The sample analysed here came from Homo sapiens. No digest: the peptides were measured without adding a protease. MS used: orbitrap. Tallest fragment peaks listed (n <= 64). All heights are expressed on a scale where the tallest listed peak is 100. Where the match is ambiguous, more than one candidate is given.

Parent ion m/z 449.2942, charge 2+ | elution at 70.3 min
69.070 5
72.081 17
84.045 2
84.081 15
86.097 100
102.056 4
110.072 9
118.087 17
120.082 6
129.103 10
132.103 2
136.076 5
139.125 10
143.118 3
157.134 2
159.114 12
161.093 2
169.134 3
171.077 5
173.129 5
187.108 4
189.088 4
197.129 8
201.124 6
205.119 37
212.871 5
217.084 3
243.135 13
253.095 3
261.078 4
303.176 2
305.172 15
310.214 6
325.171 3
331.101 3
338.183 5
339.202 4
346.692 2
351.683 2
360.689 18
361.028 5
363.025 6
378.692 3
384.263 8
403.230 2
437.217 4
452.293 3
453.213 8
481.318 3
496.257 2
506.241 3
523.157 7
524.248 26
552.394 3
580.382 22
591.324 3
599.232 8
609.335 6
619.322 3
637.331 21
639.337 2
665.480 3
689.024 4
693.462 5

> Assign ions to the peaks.
y1	118.087
y2	205.119
b4	384.263
b5	481.318
b6	580.382
b7	693.462
y2-H2O	187.108
internal-PVI	310.214
internal-AAPV	339.202
imm(V)	72.081
imm(K-NH3)	84.081
imm(L/I)	86.097

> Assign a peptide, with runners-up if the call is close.
  KLAAPVISV, 0.98

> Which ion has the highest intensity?
The peak at m/z 86.097 is assigned to imm(L/I), which represents the immonium ion of leucine or isoleucine.

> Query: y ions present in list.
y1 and y2.